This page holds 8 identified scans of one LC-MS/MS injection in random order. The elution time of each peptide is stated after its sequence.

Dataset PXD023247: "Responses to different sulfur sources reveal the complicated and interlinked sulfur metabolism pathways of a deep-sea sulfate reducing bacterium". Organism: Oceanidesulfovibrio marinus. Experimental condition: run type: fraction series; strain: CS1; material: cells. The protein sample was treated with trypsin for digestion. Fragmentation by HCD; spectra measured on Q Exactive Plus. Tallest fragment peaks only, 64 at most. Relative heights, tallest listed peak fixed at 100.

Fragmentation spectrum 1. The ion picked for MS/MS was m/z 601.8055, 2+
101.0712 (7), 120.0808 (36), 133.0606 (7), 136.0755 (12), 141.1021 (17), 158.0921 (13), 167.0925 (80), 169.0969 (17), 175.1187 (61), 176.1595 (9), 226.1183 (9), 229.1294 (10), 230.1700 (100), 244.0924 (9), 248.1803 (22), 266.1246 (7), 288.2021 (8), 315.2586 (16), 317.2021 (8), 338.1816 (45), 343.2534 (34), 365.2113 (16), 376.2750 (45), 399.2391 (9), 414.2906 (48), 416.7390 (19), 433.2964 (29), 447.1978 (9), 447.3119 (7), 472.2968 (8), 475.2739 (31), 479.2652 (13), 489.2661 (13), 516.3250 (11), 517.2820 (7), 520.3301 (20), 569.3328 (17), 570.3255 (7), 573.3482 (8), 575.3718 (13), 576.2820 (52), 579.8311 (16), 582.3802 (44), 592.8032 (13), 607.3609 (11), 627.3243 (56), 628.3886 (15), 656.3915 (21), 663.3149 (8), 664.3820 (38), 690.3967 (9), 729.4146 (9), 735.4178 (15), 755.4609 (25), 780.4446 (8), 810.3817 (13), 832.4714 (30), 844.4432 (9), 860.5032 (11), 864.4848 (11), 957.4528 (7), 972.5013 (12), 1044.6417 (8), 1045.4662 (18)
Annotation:
| m/z | ion |
|---|---|
| 120.0808 | immonium F |
| 158.0921 | y1-NH3 |
| 175.1187 | y1 |
| 229.1294 | y2-NH3 |
| 230.1700 | tag ion |
| 317.2021 | b1 |
| 576.2820 | b4 |
| 592.8032 | parent-H2O(2+) |
| 627.3243 | y5 |
| 663.3149 | b5 |
| 810.3817 | b6 |
| 957.4528 | b7 |
Peptide matches:
* [TMT6plex]-SGSN[Deamidated]SFFAR	99%
Recorded at 24.1 min

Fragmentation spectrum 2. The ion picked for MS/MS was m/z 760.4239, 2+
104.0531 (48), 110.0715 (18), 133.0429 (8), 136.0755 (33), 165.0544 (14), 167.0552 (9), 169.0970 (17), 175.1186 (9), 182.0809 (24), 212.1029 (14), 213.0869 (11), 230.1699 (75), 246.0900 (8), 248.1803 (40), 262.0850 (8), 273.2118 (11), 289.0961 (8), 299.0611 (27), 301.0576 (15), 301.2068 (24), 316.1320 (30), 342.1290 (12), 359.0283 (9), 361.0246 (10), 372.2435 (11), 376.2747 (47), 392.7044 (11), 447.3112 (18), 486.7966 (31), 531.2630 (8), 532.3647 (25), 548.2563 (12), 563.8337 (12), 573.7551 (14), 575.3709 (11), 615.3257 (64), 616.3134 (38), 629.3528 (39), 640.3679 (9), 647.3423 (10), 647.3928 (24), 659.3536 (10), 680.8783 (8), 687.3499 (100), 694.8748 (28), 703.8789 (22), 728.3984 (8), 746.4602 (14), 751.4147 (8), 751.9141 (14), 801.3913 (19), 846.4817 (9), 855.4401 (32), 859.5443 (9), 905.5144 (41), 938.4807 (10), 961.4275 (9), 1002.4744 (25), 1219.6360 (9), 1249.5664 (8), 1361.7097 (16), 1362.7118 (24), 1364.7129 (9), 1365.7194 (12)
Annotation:
| m/z | ion |
|---|---|
| 104.0531 | immonium M |
| 230.1699 | tag ion |
| 273.2118 | a1 |
| 301.2068 | b1 |
| 372.2435 | b2 |
| 486.7966 | b5(2+) |
| 548.2563 | y5 |
| 563.8337 | b7(2+) |
| 615.3257 | b4 |
| 629.3528 | b8(2+) |
| 694.8748 | b9(2+) |
| 751.4147 | parent-H2O(2+) |
| 751.9141 | parent-NH3(2+) |
| 905.5144 | y6 |
| 1219.6360 | y9 |
Peptide matches:
* [TMT6plex]-AAQDK[TMT6plex]PGMML	99%
Recorded at 35.3 min

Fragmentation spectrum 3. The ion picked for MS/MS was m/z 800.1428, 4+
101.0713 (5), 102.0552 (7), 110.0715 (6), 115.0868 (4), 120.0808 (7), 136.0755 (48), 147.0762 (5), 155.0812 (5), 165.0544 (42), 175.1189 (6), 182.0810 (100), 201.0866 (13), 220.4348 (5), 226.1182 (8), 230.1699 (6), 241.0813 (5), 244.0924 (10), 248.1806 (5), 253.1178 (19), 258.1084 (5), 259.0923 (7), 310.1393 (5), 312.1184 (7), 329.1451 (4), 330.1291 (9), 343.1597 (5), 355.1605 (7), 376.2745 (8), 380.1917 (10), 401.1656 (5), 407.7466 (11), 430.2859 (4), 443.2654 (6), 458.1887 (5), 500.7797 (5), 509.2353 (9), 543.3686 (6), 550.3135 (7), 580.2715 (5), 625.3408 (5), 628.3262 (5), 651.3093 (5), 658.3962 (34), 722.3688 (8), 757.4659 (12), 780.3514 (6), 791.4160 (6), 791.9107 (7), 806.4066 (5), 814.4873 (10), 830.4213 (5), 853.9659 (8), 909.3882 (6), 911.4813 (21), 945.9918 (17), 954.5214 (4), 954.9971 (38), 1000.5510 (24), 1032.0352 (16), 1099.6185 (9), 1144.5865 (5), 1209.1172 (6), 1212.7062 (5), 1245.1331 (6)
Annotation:
| m/z | ion |
|---|---|
| 101.0713 | immonium Q |
| 102.0552 | immonium E |
| 110.0715 | immonium H |
| 136.0755 | immonium Y |
| 155.0812 | internal PG |
| 182.0810 | y1 |
| 201.0866 | internal EA |
| 226.1182 | internal PQ |
| 230.1699 | tag ion |
| 241.0813 | internal EE-H2O |
| 244.0924 | internal QD |
| 253.1178 | y2 |
| 258.1084 | internal QE |
| 259.0923 | internal EE |
| 310.1393 | y3 |
| 312.1184 | internal AEE-H2O |
| 329.1451 | internal QEA |
| 330.1291 | internal AEE |
| 343.1597 | internal DVGA |
| 355.1605 | internal PQE |
| 380.1917 | internal PGPQ |
| 401.1656 | internal EAAE |
| 430.2859 | b2 |
| 509.2353 | internal PGPQE |
| 543.3686 | b3 |
| 580.2715 | internal PGPQEA |
| 658.3962 | b4 |
| 757.4659 | b5 |
| 814.4873 | b6 |
| 853.9659 | b14(2+) |
| 911.4813 | b15(2+) |
| 945.9918 | b16-H2O(2+) |
| 954.9971 | b16(2+) |
| 1000.5510 | b8 |
| 1032.0352 | b18(2+) |
| 1099.6185 | b9 |
| 1144.5865 | b20(2+) |
| 1209.1172 | b21(2+) |
| 1212.7062 | b10 |
Peptide matches:
* [TMT6plex]-SLLDVGADVITQHQDSPGPQEAAEEAGAY	99%
Recorded at 48.9 min

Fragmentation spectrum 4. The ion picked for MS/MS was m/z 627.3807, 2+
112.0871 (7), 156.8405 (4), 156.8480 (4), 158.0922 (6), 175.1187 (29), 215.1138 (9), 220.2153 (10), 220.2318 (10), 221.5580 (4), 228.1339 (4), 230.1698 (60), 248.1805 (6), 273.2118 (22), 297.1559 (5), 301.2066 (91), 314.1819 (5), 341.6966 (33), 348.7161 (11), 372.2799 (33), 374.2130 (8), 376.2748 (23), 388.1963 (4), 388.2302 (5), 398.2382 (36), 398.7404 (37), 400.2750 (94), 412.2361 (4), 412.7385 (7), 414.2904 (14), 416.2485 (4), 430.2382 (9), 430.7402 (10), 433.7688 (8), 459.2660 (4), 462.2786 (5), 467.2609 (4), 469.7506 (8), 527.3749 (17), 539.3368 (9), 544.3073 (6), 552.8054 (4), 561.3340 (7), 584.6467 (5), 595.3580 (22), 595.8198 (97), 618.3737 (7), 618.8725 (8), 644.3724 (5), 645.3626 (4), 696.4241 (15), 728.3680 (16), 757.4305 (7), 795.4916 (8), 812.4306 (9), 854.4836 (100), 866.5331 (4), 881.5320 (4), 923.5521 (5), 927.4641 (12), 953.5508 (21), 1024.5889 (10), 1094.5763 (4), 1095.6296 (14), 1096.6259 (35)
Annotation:
| m/z | ion |
|---|---|
| 112.0871 | immonium R-NH3 |
| 158.0922 | y1-NH3 |
| 175.1187 | y1 |
| 215.1138 | y2-NH3 |
| 228.1339 | internal QV |
| 230.1698 | tag ion |
| 273.2118 | a1 |
| 297.1559 | internal PAQ |
| 301.2066 | b1 |
| 314.1819 | y3-NH3 |
| 372.2799 | a2 |
| 388.2302 | y4 |
| 400.2750 | b2 |
| 459.2660 | y5 |
| 467.2609 | internal PAQVA |
| 618.3737 | parent-H2O(2+) |
| 618.8725 | parent-H2O(2+) M+1 |
| 696.4241 | b5 |
| 757.4305 | y8 |
| 795.4916 | b6 |
| 854.4836 | y9 |
| 866.5331 | b7 |
| 923.5521 | b8 |
| 953.5508 | y10 |
Peptide matches:
* [TMT6plex]-AVPAQVAGVGR	99%
Recorded at 23.9 min

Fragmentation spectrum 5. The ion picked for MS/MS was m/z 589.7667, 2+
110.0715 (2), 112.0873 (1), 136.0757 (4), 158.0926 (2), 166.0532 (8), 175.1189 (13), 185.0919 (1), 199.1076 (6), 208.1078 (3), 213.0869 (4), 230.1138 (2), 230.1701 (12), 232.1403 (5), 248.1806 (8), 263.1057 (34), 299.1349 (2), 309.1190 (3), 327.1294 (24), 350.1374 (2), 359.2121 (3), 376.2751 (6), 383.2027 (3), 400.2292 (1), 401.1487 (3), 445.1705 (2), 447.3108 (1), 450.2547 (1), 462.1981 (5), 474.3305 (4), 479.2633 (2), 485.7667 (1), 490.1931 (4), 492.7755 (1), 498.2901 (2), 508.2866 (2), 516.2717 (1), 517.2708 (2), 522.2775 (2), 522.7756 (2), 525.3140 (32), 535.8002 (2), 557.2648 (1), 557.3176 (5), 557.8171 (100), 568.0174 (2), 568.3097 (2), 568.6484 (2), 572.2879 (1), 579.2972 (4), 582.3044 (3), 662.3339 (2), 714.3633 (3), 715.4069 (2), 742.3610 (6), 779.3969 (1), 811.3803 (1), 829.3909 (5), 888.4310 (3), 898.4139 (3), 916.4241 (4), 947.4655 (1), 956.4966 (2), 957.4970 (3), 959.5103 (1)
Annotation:
| m/z | ion |
|---|---|
| 136.0757 | immonium Y |
| 166.0532 | y1 |
| 199.1076 | y2-CH4SO |
| 230.1701 | tag ion |
| 263.1057 | y2 |
| 350.1374 | y3 |
| 359.2121 | b1 |
| 522.2775 | b2 |
| 579.2972 | b3 |
| 714.3633 | a4 |
| 742.3610 | b4 |
| 811.3803 | b5-H2O |
| 829.3909 | b5 |
| 888.4310 | a6 |
| 898.4139 | b6-H2O |
| 916.4241 | b6 |
Peptide matches:
* [TMT6plex]-EYGYSSPM[Oxidation]	99%
Recorded at 18.2 min

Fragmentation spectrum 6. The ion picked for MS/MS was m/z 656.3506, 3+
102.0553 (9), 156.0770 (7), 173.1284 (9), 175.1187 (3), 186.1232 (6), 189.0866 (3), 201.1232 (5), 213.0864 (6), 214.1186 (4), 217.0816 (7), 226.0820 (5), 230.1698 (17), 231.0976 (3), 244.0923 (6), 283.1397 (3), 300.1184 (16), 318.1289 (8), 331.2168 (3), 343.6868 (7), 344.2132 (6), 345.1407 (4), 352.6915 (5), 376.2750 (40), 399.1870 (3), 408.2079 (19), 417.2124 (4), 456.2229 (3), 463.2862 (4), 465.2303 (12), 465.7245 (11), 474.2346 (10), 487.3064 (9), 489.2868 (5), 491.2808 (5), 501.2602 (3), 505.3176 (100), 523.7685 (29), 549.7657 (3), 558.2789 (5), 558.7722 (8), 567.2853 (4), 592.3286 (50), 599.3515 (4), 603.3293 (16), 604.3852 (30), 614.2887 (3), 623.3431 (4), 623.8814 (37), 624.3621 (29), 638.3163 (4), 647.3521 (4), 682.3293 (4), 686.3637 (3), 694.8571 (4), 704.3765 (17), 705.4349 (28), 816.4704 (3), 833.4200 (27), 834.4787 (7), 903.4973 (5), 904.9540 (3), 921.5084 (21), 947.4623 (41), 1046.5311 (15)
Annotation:
| m/z | ion |
|---|---|
| 102.0553 | immonium E |
| 173.1284 | internal TV-CO |
| 186.1232 | internal NV-CO |
| 189.0866 | internal SE-CO |
| 201.1232 | internal TV |
| 213.0864 | internal TE-H2O |
| 214.1186 | internal NV |
| 217.0816 | internal SE |
| 226.0820 | internal EN-H2O |
| 230.1698 | tag ion |
| 231.0976 | internal TE |
| 244.0923 | internal EN |
| 300.1184 | internal SET-H2O |
| 318.1289 | internal SET |
| 331.2168 | b1 |
| 344.2132 | y4-H2O(2+) |
| 345.1407 | internal NTE |
| 376.2750 | y1 |
| 487.3064 | y2-H2O |
| 489.2868 | b3 |
| 505.3176 | y2 |
| 603.3293 | b4 |
| 604.3852 | y3 |
| 686.3637 | b5-H2O |
| 704.3765 | b5 |
| 705.4349 | y4 |
| 816.4704 | y5-H2O |
| 833.4200 | b6 |
| 834.4787 | y5 |
| 903.4973 | y6-H2O |
| 921.5084 | y6 |
| 947.4623 | b7 |
| 1046.5311 | b8 |
Peptide matches:
* [TMT6plex]-TTGNTENVSETVEK[TMT6plex]	99%
Recorded at 20.3 min

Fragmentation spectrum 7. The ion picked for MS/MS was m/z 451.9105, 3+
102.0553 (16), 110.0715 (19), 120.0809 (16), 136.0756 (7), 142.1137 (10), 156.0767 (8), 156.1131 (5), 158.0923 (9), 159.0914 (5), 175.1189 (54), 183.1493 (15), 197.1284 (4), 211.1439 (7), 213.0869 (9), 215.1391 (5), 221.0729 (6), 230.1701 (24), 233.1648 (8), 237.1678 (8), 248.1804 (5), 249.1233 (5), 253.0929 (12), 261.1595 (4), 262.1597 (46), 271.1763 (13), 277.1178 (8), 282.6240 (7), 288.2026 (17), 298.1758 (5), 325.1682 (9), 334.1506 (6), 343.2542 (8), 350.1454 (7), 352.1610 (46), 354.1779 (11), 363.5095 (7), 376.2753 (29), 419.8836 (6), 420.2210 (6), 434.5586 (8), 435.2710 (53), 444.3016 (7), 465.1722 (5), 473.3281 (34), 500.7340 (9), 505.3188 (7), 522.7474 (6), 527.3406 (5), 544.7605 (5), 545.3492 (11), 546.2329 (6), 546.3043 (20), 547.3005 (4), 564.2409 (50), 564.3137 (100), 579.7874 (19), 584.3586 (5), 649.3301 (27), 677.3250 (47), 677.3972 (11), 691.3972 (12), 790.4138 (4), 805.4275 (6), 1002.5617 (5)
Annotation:
| m/z | ion |
|---|---|
| 102.0553 | immonium E |
| 110.0715 | immonium H |
| 120.0809 | immonium F |
| 158.0923 | y1-NH3 |
| 175.1189 | y1 |
| 213.0869 | internal PD |
| 233.1648 | internal FI-CO |
| 249.1233 | internal EF-CO |
| 253.0929 | internal DH |
| 261.1595 | internal FI |
| 271.1763 | y2-NH3 |
| 277.1178 | internal EF |
| 282.6240 | b5(2+) |
| 288.2026 | y2 |
| 334.1506 | b3-H2O |
| 350.1454 | internal DHP |
| 352.1610 | b3 |
| 435.2710 | y3 |
| 465.1722 | internal DHPD |
| 546.2329 | b5-H2O |
| 546.3043 | y4-H2O |
| 564.2409 | b5 |
| 564.3137 | y4 |
| 649.3301 | a6 |
| 677.3250 | b6 |
| 677.3972 | y5 |
| 790.4138 | b7 |
| 1002.5617 | y8 |
Peptide matches:
* VDHPDIIEFIR	99%
Recorded at 38.3 min

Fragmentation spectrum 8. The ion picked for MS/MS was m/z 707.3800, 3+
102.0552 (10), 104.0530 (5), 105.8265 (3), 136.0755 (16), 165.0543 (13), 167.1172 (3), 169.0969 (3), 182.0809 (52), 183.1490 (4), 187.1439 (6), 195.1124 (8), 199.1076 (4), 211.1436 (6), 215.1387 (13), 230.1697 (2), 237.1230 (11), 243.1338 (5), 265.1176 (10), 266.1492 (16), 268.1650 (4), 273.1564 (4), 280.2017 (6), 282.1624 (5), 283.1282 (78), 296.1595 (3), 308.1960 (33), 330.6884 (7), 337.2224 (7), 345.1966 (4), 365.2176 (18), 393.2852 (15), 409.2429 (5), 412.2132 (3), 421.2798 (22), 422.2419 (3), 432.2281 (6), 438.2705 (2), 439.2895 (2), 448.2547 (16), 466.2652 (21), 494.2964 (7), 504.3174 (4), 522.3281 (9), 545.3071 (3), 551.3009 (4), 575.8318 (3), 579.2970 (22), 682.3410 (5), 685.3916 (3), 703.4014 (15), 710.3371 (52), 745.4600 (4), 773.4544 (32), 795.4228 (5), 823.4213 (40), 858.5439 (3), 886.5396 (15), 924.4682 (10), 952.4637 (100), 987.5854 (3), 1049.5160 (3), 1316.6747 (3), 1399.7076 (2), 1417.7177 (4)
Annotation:
| m/z | ion |
|---|---|
| 102.0552 | immonium E |
| 104.0530 | immonium M |
| 136.0755 | immonium Y |
| 167.1172 | internal PP-CO |
| 169.0969 | internal PA |
| 182.0809 | y1 |
| 183.1490 | internal PL-CO |
| 187.1439 | internal IT-CO |
| 195.1124 | internal PP |
| 199.1076 | internal TP |
| 211.1436 | internal PL |
| 215.1387 | internal IT |
| 230.1697 | tag ion |
| 243.1338 | internal LE |
| 265.1176 | y2-H2O |
| 266.1492 | internal PPA |
| 268.1650 | internal PAV |
| 283.1282 | y2 |
| 296.1595 | internal TPP |
| 308.1960 | internal PPL |
| 345.1966 | b1 |
| 365.2176 | internal PPAV |
| 409.2429 | internal TPPL |
| 421.2798 | internal PPLI |
| 432.2281 | b2 |
| 466.2652 | internal PPAVT |
| 522.3281 | internal PPLIT |
| 551.3009 | a3 |
| 579.2970 | b3 |
| 682.3410 | a4 |
| 685.3916 | y6-H2O |
| 703.4014 | y6 |
| 710.3371 | b4 |
| 795.4228 | a5 |
| 823.4213 | b5 |
| 924.4682 | a6 |
| 952.4637 | b6 |
| 1049.5160 | b7 |
| 1316.6747 | b10 |
| 1399.7076 | b11-H2O |
| 1417.7177 | b11 |
Peptide matches:
* [TMT6plex]-DSFMLEPPAVTPPLITY	99%
Recorded at 57.4 min